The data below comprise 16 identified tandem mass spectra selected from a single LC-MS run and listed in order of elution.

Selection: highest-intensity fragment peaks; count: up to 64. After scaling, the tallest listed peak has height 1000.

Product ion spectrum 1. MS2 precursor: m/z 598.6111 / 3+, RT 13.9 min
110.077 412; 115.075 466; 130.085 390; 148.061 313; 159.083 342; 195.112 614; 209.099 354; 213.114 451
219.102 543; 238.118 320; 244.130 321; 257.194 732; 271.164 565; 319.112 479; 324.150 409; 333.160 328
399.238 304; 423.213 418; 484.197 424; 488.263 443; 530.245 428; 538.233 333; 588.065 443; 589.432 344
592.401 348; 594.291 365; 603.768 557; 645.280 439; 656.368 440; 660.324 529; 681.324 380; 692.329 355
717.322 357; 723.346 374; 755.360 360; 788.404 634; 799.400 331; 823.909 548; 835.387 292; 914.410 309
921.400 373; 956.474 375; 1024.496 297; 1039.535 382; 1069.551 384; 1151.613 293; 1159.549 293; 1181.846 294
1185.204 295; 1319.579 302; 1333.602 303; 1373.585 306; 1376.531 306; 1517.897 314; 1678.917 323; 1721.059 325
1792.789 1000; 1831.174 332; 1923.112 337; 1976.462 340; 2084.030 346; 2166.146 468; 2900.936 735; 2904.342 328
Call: KDDIQRAECM[Oxidation]LQQAE
ID confidence: 99%
Modifications: oxidation on M10 | Monoisotopic mass: 1792.8084 Da | Precursor error: +1.7 ppm | Intensity explained: 17% | Observed mass: 1792.811 Da | Order not fixed by the main ion series: K1-D2, D3-E8
Fragment annotation:
148.061 y1+
219.102 y2+
244.130 b2+
530.245 b9++
603.768 b10++
660.324 b11++
717.322 y6-H2O+
823.909 b14++
956.474 b8+
1319.579 b11+

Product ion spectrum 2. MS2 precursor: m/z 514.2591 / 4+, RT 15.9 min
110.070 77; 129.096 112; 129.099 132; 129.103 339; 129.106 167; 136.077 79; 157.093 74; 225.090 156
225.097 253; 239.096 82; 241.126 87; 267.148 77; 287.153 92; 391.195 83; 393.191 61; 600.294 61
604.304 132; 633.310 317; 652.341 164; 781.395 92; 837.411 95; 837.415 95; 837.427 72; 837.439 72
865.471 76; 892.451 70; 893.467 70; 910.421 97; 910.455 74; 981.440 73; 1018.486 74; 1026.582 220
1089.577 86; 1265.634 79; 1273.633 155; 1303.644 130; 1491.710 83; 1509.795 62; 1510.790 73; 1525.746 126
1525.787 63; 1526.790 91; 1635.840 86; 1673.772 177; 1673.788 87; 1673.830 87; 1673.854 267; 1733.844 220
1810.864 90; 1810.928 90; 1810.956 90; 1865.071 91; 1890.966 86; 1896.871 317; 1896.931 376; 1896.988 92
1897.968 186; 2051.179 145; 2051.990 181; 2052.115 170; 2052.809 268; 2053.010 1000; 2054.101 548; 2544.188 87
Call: GVSHFFRELAEEKREGY
ID confidence: 99%
Modifications: none | Monoisotopic mass: 2053.0017 Da | Precursor error: +2.7 ppm | Intensity explained: 26% | Observed mass: 2053.007 Da | Order not fixed by the main ion series: G1-V2, F6-L9, K13-E15, G16-Y17
Fragment annotation:
110.070 immonium H
129.103 a2+
136.077 immonium Y
157.093 b2+
239.096 y2+
391.195 y6++
604.304 y14+++
633.310 y15+++
652.341 y5+
781.395 y6+
837.415 y13++
892.451 y7-H2O+
893.467 y7-H2O+ isotope
910.421 y7+
981.440 y8+
1273.633 b11+
1526.790 y12+
1673.830 y13+
1810.864 y14+
1897.968 y15+

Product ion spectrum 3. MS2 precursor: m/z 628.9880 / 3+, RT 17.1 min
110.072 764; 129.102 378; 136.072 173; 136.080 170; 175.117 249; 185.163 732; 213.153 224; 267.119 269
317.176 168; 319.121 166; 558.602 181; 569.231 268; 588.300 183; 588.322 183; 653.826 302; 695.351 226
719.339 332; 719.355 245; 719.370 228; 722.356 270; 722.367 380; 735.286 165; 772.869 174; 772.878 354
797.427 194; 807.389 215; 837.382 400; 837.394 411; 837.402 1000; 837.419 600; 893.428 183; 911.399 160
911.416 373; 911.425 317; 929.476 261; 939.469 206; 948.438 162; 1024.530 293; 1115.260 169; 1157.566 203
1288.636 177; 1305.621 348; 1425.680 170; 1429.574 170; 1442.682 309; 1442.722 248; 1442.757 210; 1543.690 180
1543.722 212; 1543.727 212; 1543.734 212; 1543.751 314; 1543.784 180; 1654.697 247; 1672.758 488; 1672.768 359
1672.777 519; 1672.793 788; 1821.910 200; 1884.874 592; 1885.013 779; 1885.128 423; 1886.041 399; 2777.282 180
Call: LVETHMARVEAMLNDR
ID confidence: 90%
Modifications: none | Monoisotopic mass: 1883.9346 Da | Precursor error: +4.0 ppm | Intensity explained: 25% | Observed mass: 1883.942 Da | Order not fixed by the main ion series: L1-V2, M6-E10, A11-D15
Fragment annotation:
110.072 immonium H
175.117 y1+
185.163 a2+
213.153 b2+
719.355 y6+
929.476 y8-H2O+
1157.566 y10-NH3+
1288.636 y11-NH3+
1305.621 y11+
1425.680 y12-NH3+
1442.682 y12+
1543.751 y13+
1654.697 y14-H2O+
1672.793 y14+

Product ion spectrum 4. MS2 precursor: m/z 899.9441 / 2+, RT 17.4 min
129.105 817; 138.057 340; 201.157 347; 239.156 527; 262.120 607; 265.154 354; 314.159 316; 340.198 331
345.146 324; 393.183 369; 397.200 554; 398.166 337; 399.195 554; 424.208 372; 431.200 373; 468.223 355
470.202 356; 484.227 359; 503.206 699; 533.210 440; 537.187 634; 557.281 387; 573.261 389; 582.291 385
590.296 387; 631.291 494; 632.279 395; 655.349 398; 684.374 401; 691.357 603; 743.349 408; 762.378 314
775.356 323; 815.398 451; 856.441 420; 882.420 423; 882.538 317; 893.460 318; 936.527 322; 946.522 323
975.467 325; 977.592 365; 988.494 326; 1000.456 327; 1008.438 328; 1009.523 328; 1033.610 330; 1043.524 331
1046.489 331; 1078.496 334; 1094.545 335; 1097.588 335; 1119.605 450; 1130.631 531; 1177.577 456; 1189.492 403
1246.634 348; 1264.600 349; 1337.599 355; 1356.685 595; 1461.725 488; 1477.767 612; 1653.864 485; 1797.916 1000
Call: AQSESAQSKM[Oxidation]LSGVGGFV
ID confidence: 90%
Modifications: oxidation on M10 | Monoisotopic mass: 1797.8567 Da | Precursor error: +9.4 ppm | Intensity explained: 14% | Observed mass: 1797.874 Da | Order not fixed by the main ion series: A1-S5, A6-Q7, S8-K9, M10-L11, G13-G16, F17-V18
Fragment annotation:
265.154 y2+
398.166 b4-H2O+
503.206 b5+
882.420 y9+
1046.489 b10-H2O+
1097.588 y11+
1177.577 b11+
1264.600 b12+
1356.685 b14-CH4SO+

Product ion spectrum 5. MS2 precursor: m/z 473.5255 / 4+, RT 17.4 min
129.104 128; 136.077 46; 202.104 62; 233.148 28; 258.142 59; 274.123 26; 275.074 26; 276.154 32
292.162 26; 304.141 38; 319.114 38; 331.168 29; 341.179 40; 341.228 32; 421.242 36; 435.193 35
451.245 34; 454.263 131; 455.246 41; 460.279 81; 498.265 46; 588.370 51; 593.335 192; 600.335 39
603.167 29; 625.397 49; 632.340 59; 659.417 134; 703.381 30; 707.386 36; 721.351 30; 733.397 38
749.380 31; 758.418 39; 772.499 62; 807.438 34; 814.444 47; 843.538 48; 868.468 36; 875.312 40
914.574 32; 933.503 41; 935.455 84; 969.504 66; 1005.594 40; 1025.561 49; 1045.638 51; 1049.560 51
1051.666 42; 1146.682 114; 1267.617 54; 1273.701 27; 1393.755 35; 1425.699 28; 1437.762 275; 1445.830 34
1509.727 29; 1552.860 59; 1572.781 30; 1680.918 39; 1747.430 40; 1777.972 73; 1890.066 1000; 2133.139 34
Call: IPKDYKTMAALAKAIEK
ID confidence: 99%
Modifications: none | Monoisotopic mass: 1890.0649 Da | Precursor error: +4.2 ppm | Intensity explained: 41% | Observed mass: 1890.073 Da | Order not fixed by the main ion series: Y5-K6, A14-I15, E16-K17
Fragment annotation:
129.104 y1-H2O+
136.077 immonium Y
258.142 y2-H2O+
274.123 int(MAA)
276.154 y2+
341.179 int(PKD)
454.263 b4+
460.279 y4+
588.370 y5+
593.335 y16+++
632.340 int(PKDYK)
659.417 y6+
707.386 b13-H2O++
733.397 int(PKDYKT)
772.499 y7+
843.538 y8+
914.574 y9+
1045.638 y10+
1146.682 y11+
1437.762 y13+
1552.860 y14+
1680.918 y15+
1777.972 y16+

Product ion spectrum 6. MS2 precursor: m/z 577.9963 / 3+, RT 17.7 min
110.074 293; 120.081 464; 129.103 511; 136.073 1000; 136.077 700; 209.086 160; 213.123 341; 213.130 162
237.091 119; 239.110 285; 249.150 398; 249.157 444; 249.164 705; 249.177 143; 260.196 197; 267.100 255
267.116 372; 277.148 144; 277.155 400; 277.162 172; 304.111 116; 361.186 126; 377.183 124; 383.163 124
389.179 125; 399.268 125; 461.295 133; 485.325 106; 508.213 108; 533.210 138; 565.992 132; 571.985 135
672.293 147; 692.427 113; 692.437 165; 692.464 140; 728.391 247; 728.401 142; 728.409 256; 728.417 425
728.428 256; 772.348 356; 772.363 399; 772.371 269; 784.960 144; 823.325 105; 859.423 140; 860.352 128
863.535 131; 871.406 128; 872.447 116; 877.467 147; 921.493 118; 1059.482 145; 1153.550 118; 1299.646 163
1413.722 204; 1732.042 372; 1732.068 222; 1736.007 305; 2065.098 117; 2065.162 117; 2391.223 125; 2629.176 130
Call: YLYNKETKLFTAKL
ID confidence: 90%
Modifications: none | Monoisotopic mass: 1730.9607 Da | Precursor error: +3.7 ppm | Intensity explained: 22% | Observed mass: 1730.967 Da | Order not fixed by the main ion series: Y3-E6, T7-K8, L9-A12, K13-L14
Fragment annotation:
120.081 immonium F
136.077 immonium Y
249.157 a2+
260.196 y2+
277.155 b2+
461.295 y8++
692.437 y6+
728.391 b12-NH3++
728.417 y12++
784.960 y13++

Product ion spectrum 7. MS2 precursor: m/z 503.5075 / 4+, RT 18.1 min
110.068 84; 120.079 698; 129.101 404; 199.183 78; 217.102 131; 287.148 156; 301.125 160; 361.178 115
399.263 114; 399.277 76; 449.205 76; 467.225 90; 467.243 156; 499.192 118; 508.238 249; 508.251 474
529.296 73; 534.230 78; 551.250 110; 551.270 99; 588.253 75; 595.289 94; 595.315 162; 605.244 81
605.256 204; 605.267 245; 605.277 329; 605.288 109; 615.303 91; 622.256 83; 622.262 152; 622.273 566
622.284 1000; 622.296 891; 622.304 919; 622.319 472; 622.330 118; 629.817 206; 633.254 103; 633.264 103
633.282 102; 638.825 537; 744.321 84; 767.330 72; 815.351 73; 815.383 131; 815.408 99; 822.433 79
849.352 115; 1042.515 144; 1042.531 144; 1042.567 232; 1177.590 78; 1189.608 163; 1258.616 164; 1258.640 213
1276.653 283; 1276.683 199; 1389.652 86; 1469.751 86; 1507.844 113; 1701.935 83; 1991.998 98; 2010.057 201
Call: VKNLYHSEAFSINFRDA
ID confidence: 90%
Modifications: none | Monoisotopic mass: 2009.9959 Da | Precursor error: +2.5 ppm | Intensity explained: 32% | Observed mass: 2010.001 Da | Order not fixed by the main ion series: V1-K2, N3-A9, R15-A17
Fragment annotation:
120.079 immonium F
361.178 y3+
508.251 y4+
595.289 y15+++
595.315 b10++
605.267 y5-NH3+
622.296 y5+
629.817 b11-H2O++
638.825 b11++
822.433 y7+
1042.531 b9+
1189.608 b10+
1258.616 b11-H2O+
1276.653 b11+

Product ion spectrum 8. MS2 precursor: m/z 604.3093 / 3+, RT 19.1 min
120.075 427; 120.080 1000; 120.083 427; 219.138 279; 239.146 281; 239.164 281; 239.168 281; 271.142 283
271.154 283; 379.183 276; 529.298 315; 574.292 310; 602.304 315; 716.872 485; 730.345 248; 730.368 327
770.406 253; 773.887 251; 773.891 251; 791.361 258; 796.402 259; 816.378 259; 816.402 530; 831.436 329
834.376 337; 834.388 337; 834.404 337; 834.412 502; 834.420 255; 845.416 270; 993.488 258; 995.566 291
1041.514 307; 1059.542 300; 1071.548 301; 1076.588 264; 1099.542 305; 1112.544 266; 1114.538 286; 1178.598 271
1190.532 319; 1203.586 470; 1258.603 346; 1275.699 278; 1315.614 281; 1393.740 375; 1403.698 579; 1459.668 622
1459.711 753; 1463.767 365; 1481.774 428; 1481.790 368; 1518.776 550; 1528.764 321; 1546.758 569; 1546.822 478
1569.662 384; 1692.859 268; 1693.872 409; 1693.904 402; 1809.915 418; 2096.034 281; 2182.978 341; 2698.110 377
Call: ARSESAQSKMLSGVGGFV
ID confidence: 90%
Modifications: none | Monoisotopic mass: 1809.9043 Da | Precursor error: +1.0 ppm | Intensity explained: 23% | Observed mass: 1809.906 Da | Order not fixed by the main ion series: A1-A6, S8-V14
Fragment annotation:
120.080 immonium F
379.183 y4+
574.292 a6+
602.304 b6+
716.872 b14++
730.345 b7+
773.887 b16++
1258.603 b12-H2O+
1315.614 b13-H2O+
1518.776 a16+
1528.764 b16-H2O+
1546.758 b16+
1693.872 b17+

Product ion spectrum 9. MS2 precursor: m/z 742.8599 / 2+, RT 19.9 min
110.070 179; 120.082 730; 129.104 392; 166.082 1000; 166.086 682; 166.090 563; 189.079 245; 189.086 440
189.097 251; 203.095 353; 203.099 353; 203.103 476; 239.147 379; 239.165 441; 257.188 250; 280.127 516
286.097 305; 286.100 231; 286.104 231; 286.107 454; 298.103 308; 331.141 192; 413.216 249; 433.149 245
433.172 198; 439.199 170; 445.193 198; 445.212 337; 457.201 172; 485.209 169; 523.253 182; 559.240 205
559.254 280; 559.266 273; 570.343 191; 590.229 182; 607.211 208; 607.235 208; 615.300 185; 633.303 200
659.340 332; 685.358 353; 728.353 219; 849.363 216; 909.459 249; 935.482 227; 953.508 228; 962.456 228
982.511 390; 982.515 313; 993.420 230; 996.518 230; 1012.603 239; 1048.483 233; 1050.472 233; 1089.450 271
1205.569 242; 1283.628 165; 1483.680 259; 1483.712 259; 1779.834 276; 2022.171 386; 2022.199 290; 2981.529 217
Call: SESAQSKMLSGVGGF
ID confidence: 90%
Modifications: none | Monoisotopic mass: 1483.6977 Da | Precursor error: +5.1 ppm | Intensity explained: 23% | Observed mass: 1483.705 Da | Order not fixed by the main ion series: S1-Q5, K7-M8, S10-V12
Fragment annotation:
120.082 immonium F
166.086 y1+
189.086 a2+
280.127 y3+
286.104 b3-H2O+
485.209 b5-H2O+
523.253 y6+
590.229 b6+
849.363 b8+
962.456 b9+
982.511 y10+
1089.450 b11-NH3+
1205.569 b12+

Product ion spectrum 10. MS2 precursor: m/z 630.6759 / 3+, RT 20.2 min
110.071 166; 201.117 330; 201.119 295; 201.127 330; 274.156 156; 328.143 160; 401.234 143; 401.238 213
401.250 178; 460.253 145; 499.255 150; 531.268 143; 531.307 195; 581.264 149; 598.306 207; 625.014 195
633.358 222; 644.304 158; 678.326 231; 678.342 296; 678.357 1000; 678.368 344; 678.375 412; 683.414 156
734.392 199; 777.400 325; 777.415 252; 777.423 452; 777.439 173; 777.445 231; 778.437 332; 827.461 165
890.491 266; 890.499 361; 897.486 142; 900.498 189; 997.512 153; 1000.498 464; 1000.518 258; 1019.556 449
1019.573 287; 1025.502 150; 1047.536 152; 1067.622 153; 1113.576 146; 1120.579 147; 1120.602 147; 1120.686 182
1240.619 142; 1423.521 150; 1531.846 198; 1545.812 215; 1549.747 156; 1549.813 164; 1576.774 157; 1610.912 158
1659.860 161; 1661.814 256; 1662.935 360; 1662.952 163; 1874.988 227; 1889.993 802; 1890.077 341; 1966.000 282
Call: DILKYHTEIVFARTSP
ID confidence: 99%
Modifications: none | Monoisotopic mass: 1889.0047 Da | Precursor error: +0.6 ppm | Intensity explained: 34% | Observed mass: 1889.006 Da | Order not fixed by the main ion series: D1-Y5, F11-A12, R13-P16
Fragment annotation:
110.071 immonium H
201.127 a2+
460.253 y4+
598.306 b10-NH3++
625.014 precursor-NH3+++
633.358 b5+
678.357 y6+
777.423 y7+
778.437 y7+ isotope
890.499 y8+
1000.518 b8+
1019.556 y9+
1113.576 b9+
1120.602 y10+
1240.619 y11-NH3+
1889.993 precursor+

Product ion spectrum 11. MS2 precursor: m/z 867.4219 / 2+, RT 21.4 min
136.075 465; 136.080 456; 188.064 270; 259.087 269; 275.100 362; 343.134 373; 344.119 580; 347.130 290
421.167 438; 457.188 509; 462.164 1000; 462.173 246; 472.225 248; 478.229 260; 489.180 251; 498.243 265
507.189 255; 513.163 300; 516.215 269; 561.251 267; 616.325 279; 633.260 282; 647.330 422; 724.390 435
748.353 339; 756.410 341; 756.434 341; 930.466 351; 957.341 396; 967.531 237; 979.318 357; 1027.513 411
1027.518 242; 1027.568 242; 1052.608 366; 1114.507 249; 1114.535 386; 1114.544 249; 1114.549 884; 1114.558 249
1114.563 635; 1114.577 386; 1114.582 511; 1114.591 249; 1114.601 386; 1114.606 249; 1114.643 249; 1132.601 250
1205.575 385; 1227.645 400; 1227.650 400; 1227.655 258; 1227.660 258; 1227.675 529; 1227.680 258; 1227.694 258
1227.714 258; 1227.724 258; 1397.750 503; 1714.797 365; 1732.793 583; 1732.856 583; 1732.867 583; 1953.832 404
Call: DGNGYISAAELRHVMT
ID confidence: 90%
Modifications: none | Monoisotopic mass: 1732.8203 Da | Precursor error: +5.2 ppm | Intensity explained: 15% | Observed mass: 1732.829 Da | Order not fixed by the main ion series: D1-N3, A8-E10, L11-T16
Fragment annotation:
136.075 immonium Y
344.119 b4+
489.180 b5-H2O+
507.189 b5+
724.390 y13++
756.410 y6+
1027.518 y9+
1114.563 y10+
1227.650 y11+

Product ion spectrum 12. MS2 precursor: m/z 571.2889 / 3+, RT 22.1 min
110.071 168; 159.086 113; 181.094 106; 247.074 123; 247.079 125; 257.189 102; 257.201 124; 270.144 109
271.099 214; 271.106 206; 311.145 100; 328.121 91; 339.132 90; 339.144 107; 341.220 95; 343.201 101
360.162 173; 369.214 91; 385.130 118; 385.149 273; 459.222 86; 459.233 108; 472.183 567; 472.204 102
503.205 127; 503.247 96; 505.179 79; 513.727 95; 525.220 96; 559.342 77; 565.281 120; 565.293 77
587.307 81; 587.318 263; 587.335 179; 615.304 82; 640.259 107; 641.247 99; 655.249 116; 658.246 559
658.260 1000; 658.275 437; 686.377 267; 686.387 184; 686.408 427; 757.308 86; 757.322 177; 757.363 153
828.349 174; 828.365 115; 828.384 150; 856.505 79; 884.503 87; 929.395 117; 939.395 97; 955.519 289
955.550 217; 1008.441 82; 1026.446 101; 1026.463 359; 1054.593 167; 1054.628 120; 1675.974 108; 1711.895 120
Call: VKDMLVPTAVWSGGHD
ID confidence: 99%
Modifications: none | Monoisotopic mass: 1710.8399 Da | Precursor error: +2.9 ppm | Intensity explained: 49% | Observed mass: 1710.845 Da | Order not fixed by the main ion series: V1-D3, M4-L5, H15-D16
Fragment annotation:
110.071 immonium H
247.074 int(DM)
270.144 int(PTA)
271.106 y2+
328.121 y3+
339.144 int(SGGH)
343.201 b3+
360.162 int(DML)
369.214 int(VPTA)
385.149 y4+
459.222 int(DMLV)
472.183 y5+
513.727 y10++
565.281 precursor-H2O+++
587.318 b5+
640.259 y6-H2O+
658.260 y6+
686.387 b6+
757.322 y7+
828.365 y8+
856.505 a8+
884.503 b8+
929.395 y9+
955.519 b9+
1008.441 y10-H2O+
1026.463 y10+
1054.593 b10+

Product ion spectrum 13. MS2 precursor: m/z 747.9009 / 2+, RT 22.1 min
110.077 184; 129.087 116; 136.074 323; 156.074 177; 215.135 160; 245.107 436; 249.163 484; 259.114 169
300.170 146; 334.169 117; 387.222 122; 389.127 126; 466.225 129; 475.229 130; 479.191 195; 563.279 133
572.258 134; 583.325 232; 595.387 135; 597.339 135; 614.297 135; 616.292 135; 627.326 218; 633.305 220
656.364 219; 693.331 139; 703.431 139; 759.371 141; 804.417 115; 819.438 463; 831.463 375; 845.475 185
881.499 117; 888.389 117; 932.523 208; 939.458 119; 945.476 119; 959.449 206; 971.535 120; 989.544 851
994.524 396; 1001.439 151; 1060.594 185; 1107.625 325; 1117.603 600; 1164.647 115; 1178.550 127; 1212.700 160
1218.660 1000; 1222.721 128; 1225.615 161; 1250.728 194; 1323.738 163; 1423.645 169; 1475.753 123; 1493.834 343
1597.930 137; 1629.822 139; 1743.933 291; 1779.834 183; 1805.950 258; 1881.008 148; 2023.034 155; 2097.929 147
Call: YITGAGLYAARIPE
ID confidence: 99%
Modifications: none | Monoisotopic mass: 1493.7878 Da | Precursor error: -0.4 ppm | Intensity explained: 37% | Observed mass: 1493.787 Da | Order not fixed by the main ion series: Y1-I2, A9-I12, P13-E14
Fragment annotation:
136.074 immonium Y
245.107 y2+
249.163 a2+
563.279 b6+
656.364 y6+
819.438 y7+
932.523 y8+
971.535 y9-H2O+
989.544 y9+
1060.594 y10+
1117.603 y11+
1218.660 y12+
1250.728 b12+

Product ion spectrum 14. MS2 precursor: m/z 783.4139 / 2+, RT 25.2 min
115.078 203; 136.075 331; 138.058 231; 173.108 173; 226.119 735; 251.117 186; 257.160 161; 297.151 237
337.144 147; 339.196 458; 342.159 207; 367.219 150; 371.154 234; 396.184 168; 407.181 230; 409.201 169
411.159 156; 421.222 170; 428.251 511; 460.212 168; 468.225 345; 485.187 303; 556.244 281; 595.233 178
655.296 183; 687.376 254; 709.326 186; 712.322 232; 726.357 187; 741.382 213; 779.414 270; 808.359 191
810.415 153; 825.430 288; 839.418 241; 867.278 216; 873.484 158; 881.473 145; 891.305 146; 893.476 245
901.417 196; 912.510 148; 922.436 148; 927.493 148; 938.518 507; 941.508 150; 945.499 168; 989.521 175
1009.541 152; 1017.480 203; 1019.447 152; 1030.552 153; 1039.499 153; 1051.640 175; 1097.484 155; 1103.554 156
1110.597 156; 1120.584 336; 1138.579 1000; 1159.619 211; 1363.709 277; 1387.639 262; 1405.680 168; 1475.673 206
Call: VPTDGNAGLLAEPQIA
ID confidence: 90%
Modifications: none | Monoisotopic mass: 1564.8097 Da | Precursor error: +2.3 ppm | Intensity explained: 31% | Observed mass: 1564.813 Da | Order not fixed by the main ion series: V1-A7, P13-Q14, I15-A16
Fragment annotation:
371.154 int(PTDG)
428.251 y4+
556.244 int(PTDGNA)
655.296 b7+
712.322 b8+
808.359 b9-NH3+
825.430 b9+
893.476 y9-H2O+
938.518 b10+
1009.541 b11+
1110.597 a12+
1120.584 b12-H2O+
1138.579 b12+
1363.709 b14+

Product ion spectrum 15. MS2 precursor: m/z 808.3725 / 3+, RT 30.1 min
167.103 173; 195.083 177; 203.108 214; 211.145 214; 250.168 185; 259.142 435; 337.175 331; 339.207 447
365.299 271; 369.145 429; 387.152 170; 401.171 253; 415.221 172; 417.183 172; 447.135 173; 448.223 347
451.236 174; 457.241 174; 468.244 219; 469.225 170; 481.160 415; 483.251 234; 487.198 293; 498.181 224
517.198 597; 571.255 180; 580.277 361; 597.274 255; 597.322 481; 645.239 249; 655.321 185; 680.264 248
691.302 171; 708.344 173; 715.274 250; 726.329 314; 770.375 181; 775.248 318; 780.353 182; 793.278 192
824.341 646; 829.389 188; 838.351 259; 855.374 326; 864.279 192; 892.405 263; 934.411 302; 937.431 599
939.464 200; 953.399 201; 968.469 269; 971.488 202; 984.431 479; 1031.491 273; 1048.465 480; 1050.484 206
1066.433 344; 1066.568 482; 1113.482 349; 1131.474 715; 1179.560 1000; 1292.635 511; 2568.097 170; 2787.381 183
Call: [Gln->pyro-Glu]-QPKNEEDIEIIPIQEEEEEE
ID confidence: 90%
Modifications: cyclisation to pyroglutamate on the N-terminus | Monoisotopic mass: 2422.0911 Da | Precursor error: +1.9 ppm | Intensity explained: 44% | Observed mass: 2422.096 Da | Order not fixed by the main ion series: Q1-K3, E6-D7, P12-Q14
Fragment annotation:
337.175 b3+
339.207 int(PIQ)
369.145 int(QEE-H2O)
387.152 int(QEE)
451.236 b4+
468.244 int(PIQE)
469.225 b8++
517.198 y4-H2O+
580.277 b5+
691.302 b6-H2O+
726.329 int(PIQEEE)
775.248 y6-H2O+
793.278 y6+
824.341 b7+
937.431 b8+
1048.465 b9-H2O+
1066.433 b9+
1113.482 y9-H2O+
1131.474 y9+
1179.560 b10+
1292.635 b11+

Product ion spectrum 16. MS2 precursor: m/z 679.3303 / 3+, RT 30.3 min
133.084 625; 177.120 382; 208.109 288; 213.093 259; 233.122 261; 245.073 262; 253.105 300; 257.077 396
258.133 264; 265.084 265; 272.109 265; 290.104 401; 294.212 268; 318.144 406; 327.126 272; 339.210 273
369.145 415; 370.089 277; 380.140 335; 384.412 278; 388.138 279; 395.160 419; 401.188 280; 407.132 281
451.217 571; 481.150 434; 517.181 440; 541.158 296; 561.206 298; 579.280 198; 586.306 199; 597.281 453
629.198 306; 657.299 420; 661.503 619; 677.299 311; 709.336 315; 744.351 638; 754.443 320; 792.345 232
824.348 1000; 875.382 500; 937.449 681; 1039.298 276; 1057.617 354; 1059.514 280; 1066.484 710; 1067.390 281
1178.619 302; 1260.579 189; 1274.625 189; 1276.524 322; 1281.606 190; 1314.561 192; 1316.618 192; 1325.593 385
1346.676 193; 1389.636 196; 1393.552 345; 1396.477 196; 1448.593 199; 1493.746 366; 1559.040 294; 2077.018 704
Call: [Gln->pyro-Glu]-QPKNEEDIEIIPIQEEE
ID confidence: 90%
Modifications: cyclisation to pyroglutamate on the N-terminus | Monoisotopic mass: 2034.9633 Da | Precursor error: +2.8 ppm | Intensity explained: 24% | Observed mass: 2034.969 Da | Order not fixed by the main ion series: Q1-N4, I13-E17
Fragment annotation:
339.210 int(PIQ)
388.138 y3-H2O+
451.217 b4+
517.181 y4-NH3+
709.336 b6+
744.351 y6+
824.348 b7+
937.449 b8+
1066.484 b9+
1274.625 b11-H2O+
1389.636 b12+

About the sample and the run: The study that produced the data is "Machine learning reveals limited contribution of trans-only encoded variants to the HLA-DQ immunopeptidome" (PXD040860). The sample was prepared from Homo sapiens. HLA-DQ affinity purification with SPVL3 antibody from cell pellets, acid elution, offline C18 RP-HPLC fractionation at pH 2 (2-min fractions), with iRT peptides added; nanoLC C18 gradient, TripleTOF 5600, positive mode IDA with CID. Conditions of this sample: run type: fraction series; strain: IHW09013; material: HLA-homozygous B lymphoblastoid cells; medium: RPMI with 15% fetal bovine serum and sodium pyruvate; extract: HLA-DQ-bound peptides (SPVL3 antibody affinity eluate); fraction: RP-HPLC fraction 22. No protease was added before measurement. The experiment used TripleTOF 5600 as its mass spectrometer.